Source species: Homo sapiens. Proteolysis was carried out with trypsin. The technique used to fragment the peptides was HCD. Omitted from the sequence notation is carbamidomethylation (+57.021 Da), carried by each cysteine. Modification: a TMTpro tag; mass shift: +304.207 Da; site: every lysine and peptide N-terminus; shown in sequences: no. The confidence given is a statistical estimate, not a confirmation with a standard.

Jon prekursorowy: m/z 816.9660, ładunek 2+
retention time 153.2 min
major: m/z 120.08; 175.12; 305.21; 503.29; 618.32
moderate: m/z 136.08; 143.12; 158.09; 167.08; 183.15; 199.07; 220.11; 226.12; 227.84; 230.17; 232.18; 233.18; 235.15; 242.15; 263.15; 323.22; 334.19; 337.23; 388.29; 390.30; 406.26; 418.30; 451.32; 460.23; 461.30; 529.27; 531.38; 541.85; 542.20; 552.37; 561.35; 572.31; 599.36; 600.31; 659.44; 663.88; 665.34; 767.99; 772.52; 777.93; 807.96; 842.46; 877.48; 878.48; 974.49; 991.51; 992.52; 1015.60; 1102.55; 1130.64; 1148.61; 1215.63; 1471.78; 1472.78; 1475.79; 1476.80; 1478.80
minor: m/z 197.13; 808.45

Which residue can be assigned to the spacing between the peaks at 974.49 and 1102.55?
Spacing 128.06 -> glutamine (Q), residue mass 128.06.

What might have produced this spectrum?
ILQQLDS[Phospho]K (confidence 0.98)

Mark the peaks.
451.32 [y1], 618.32 [y2], 974.49 [y5], 1102.55 [y6], 1215.63 [y7], 418.30 [b1], 531.38 [b2], 659.44 [b3], 1015.60 [b6], 600.31 [y2-H2O], 390.30 [a1], 807.96 [parent-H2O^2], 808.45 [parent-NH3^2], 305.21 [intact tag]

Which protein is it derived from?
Receptor-type tyrosine-protein phosphatase beta (PTPRB, P23467), residues 1920 to 1927.

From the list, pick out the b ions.
b1, b2, b3 and b6.

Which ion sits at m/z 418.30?
The peak at m/z 418.30 comes from b1, that is, the first residue (I), charge 1+.